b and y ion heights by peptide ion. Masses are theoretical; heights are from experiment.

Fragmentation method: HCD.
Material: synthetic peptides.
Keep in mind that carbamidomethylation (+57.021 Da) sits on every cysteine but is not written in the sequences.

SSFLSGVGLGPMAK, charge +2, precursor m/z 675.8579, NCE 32
147.113  433 <y1>
175.071  533 <b2>
218.150  824 <y2>
322.140  2729 <b3>
349.190  155 <y3>
386.723  59 <y8++>
435.224  584 <b4>
446.243  2448 <y4>
503.265  4248 <y5>
522.256  278 <b5>
579.277  202 <b6>
588.826  64 <y12++>
616.349  1100 <y6>
632.342  66 <y13++>
673.370  5898 <y7>
678.346  172 <b7>
735.367  58 <b8>
772.439  1364 <y8>
829.460  4695 <y9>
905.473  56 <b10>
916.492  10000 <y10>
1029.576  2690 <y11>
1176.645  412 <y12>

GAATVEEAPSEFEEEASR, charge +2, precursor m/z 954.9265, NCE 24
301.151  1361 <b4>
333.188  648 <y3>
400.219  758 <b5>
462.231  636 <y4>
591.273  530 <y5>
658.304  775 <b7>
729.341  1746 <b8>
1180.512  10000 <y10>
1251.549  2822 <y11>
1380.591  1814 <y12>
1509.634  2385 <y13>

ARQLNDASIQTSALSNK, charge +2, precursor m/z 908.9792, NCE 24
147.113  998 <y1>
261.156  3132 <y2>
348.188  7231 <y3>
461.272  3198 <y4>
469.288  770 <b4>
532.309  1521 <y5>
583.331  1076 <b5>
599.812  701 <b11++>
619.341  2032 <y6>
698.358  10000 <b6>
720.389  1836 <y7>
735.389  801 <b14++>
769.395  1558 <b7>
795.410  715 <y15++>
848.447  2083 <y8>
856.427  2307 <b8>
961.531  730 <y9>
969.511  3904 <b9>
1048.563  1459 <y10>
1097.570  2842 <b10>
1119.600  5420 <y11>
1198.617  1377 <b11>
1285.650  1462 <b12>
1356.687  3250 <b13>
1469.771  3945 <b14>
1556.803  2064 <b15>

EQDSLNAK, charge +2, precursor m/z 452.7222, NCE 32
147.113  8750 <y1>
218.150  5752 <y2>
332.193  5605 <y3>
445.277  3105 <y4>
532.309  5054 <y5>
647.336  10000 <y6>

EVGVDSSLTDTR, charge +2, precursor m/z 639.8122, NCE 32
175.119  392 <y1>
229.118  1254 <b2>
276.167  5166 <y2>
286.140  1388 <b3>
385.208  162 <b4>
391.194  515 <y3>
492.241  1422 <y4>
500.235  53 <b5>
605.325  1331 <y5>
692.357  2218 <y6>
779.389  4795 <y7>
894.416  10000 <y8>
993.485  842 <y9>
1050.506  6411 <y10>
1149.575  63 <y11>

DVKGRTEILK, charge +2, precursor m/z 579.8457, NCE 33
147.113  10000 <y1>
260.197  2600 <y2>
450.251  1398 <b8++>
472.798  2559 <y8++>
522.332  1503 <y9++>
786.410  1815 <b7>
816.494  1659 <y7>
899.495  2100 <b8>
1012.579  2878 <b9>

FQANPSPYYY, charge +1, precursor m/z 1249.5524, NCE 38
182.081  495 <y1>
276.134  10000 <b2>
345.145  5391 <y2>
347.171  3674 <b3>
461.214  864 <b4>
508.208  301 <y3>
558.267  254 <b5>
605.261  2515 <y4>
692.293  242 <y5>

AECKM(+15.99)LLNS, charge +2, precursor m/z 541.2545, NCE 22
106.050  301 <y1>
201.087  3943 <b2>
220.093  6768 <y2>
333.177  1048 <y3>
361.118  1119 <b3>
375.170  1032 <b6++>
431.712  1798 <b7++>
441.215  2151 <y7++>
446.261  84 <y4>
488.733  6509 <b8++>
505.736  603 <y8++>
593.296  105 <y5>
636.248  422 <b5>
721.391  1272 <y6>
749.332  3450 <b6>
862.416  10000 <b7>
881.422  3960 <y7>
976.459  238 <b8>

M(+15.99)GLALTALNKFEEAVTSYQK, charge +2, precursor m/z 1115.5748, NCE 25
275.171  3726 <y2>
318.148  2915 <b3>
389.185  2991 <b4>
438.235  3464 <y3>
502.269  4932 <b5>
525.267  6924 <y4>
603.317  1824 <b6>
626.314  10000 <y5>
674.354  2844 <b7>
725.383  2976 <y6>
753.387  4807 <b14++>
787.438  2847 <b8>
796.420  5288 <y7>
802.921  2086 <b15++>
864.944  1312 <y15++>
901.481  2661 <b9>
921.486  6270 <y16++>
925.463  4341 <y8>
957.004  2404 <y17++>
1013.546  2749 <y18++>
1029.576  1901 <b10>
1054.505  3574 <y9>
1176.645  1787 <b11>
1201.573  5483 <y10>
1305.687  2014 <b12>
1329.668  4031 <y11>
1434.730  3340 <b13>
1443.711  8721 <y12>
1505.767  1725 <b14>
1556.796  4404 <y13>
1604.835  5605 <b15>
1627.833  4939 <y14>
1705.883  2430 <b16>
1728.880  7251 <y15>
1841.964  1597 <y16>

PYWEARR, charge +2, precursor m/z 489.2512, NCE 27
175.119  10000 <y1>
261.123  7119 <b2>
359.193  4348 <y5++>
402.257  4336 <y3>
440.725  6387 <y6++>
447.203  2120 <b3>
531.300  3008 <y4>
576.245  2069 <b4>
647.282  404 <b5>
717.379  7480 <y5>
803.383  6040 <b6>
880.442  2400 <y6>

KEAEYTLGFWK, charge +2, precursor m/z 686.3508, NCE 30
147.113  5459 <y1>
258.145  1865 <b2>
329.182  1111 <b3>
333.192  8615 <y2>
458.225  1041 <b4>
480.261  2204 <y3>
537.282  5216 <y4>
613.298  269 <b10++>
621.288  1259 <b5>
622.303  212 <y10++>
650.366  2295 <y5>
722.336  1103 <b6>
751.414  3509 <y6>
835.420  1546 <b7>
892.441  2465 <b8>
914.477  4610 <y7>
1039.510  7537 <b9>
1043.520  2451 <y8>
1114.557  10000 <y9>
1225.589  3114 <b10>
1243.599  6816 <y10>

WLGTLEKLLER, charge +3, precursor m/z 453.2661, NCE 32
175.119  3450 <y1>
265.668  92 <y4++>
300.171  611 <b2>
304.162  1421 <y2>
329.716  996 <y5++>
357.192  88 <b3>
394.237  598 <y6++>
417.246  4607 <y3>
450.779  1716 <y7++>
501.303  1873 <y8++>
529.814  7656 <y9++>
530.330  10000 <y4>
586.356  6704 <y10++>
658.425  4851 <y5>
787.467  3882 <y6>
900.551  1237 <y7>
1001.599  338 <y8>
1058.620  333 <y9>

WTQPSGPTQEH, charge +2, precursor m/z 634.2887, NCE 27
156.077  508 <y1>
288.134  1143 <b2>
416.193  496 <b3>
426.696  1498 <y8++>
490.725  742 <y9++>
611.278  501 <y5>
668.300  1232 <y6>
755.332  1068 <y7>
852.385  10000 <y8>
980.443  557 <y9>

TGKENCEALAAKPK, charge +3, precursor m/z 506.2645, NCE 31
147.113  1432 <y1>
159.076  1008 <b2>
244.166  4116 <y2>
257.671  1148 <y5++>
314.213  1310 <y6++>
345.647  721 <b6++>
372.261  1088 <y3>
410.169  3040 <b7++>
443.298  3164 <y4>
445.687  2886 <b8++>
502.229  1204 <b9++>
514.335  10000 <y5>
530.257  738 <b5>
627.419  6445 <y6>
637.314  699 <b12++>
679.858  521 <y12++>
698.456  2793 <y7>
708.369  1031 <y13++>
819.330  1324 <b7>
827.499  640 <y8>
890.367  3176 <b8>